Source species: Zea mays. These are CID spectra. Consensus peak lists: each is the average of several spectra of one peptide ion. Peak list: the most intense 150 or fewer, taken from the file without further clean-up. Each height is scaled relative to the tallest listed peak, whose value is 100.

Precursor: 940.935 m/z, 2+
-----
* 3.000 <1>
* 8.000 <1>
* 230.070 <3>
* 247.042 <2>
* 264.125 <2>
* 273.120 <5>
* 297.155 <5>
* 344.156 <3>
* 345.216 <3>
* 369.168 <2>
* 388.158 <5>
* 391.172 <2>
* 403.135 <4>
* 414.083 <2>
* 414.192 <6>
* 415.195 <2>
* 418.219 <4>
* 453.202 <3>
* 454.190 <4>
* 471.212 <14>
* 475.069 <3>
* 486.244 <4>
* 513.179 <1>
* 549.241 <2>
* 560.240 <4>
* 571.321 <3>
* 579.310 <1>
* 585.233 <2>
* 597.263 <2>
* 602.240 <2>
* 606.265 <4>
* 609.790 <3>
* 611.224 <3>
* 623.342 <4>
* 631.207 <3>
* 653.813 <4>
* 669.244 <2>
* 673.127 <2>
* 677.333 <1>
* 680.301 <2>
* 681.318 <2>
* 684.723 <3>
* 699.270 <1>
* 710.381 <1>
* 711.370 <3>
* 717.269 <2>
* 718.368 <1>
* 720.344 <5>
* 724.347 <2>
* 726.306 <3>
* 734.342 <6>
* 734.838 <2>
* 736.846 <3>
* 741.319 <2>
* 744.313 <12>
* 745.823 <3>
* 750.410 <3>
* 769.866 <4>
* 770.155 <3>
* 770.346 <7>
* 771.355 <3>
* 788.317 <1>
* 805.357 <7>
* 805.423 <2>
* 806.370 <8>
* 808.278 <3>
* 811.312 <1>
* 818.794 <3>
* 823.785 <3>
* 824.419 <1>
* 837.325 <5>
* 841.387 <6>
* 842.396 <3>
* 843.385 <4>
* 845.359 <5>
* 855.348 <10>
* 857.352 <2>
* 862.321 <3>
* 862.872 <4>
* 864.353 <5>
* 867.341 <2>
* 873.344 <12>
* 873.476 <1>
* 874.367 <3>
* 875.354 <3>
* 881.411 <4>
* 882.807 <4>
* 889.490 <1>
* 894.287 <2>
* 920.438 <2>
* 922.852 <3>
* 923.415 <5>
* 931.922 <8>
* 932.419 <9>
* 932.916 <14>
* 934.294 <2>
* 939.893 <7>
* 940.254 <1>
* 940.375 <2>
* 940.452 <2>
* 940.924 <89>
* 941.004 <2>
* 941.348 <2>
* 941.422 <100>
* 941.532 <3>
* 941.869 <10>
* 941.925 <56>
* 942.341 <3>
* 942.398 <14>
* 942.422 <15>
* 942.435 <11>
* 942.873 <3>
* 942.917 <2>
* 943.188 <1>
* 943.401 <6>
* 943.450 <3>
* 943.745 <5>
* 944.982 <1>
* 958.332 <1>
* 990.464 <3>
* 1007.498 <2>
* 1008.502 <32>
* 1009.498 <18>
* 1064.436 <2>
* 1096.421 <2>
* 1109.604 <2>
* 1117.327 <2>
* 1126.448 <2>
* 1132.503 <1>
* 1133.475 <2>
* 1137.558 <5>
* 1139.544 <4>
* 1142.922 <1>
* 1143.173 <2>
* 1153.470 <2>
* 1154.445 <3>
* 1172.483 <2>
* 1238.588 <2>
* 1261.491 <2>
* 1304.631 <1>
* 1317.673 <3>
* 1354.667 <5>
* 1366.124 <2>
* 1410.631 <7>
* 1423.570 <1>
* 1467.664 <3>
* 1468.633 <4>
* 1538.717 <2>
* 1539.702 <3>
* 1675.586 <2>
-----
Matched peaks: precursor++ M+1 (941.422) | precursor++ (940.924) | precursor++ M+2 (941.925) | y9 (1008.502) | y9 M+1 (1009.498) | precursor++ M+3 (942.422) | b6 (471.212) | precursor-H2O++ M+2 (932.916) | b10 (873.344) | b9 (744.313) | b10-H2O (855.348) | precursor-H2O++ M+1 (932.419) | precursor-H2O++ (931.922) | y16++ (805.357) | y13 (1410.631) | y14++ (734.342) | b5 (414.192) | y10 (1137.558) | a10 (845.359) | y5 (623.342) | internal-N[Deamidated]GTE (403.135) | y15++ (769.866) | y14 (1467.664) | internal-GN[Deamidated]G (230.070) | y15 M+1 (1539.702) | b9-H2O (726.306) | b13-NH3 (1154.445) | b6-H2O (453.202) | y9-H2O (990.464) | b13-H2O (1153.470) | b5 M+1 (415.195) | y14++ M+1 (734.838) | y11 (1238.588) | y15 (1538.717) | y7 (824.419) | y6 (710.381)
Top hit: EAAAAGN[Deamidated]GTEPSNSYSVVR 90%
Modifications: deamidation on N7; Calculated monoisotopic mass: 1879.8548 Da; Bond coverage: 10 of 18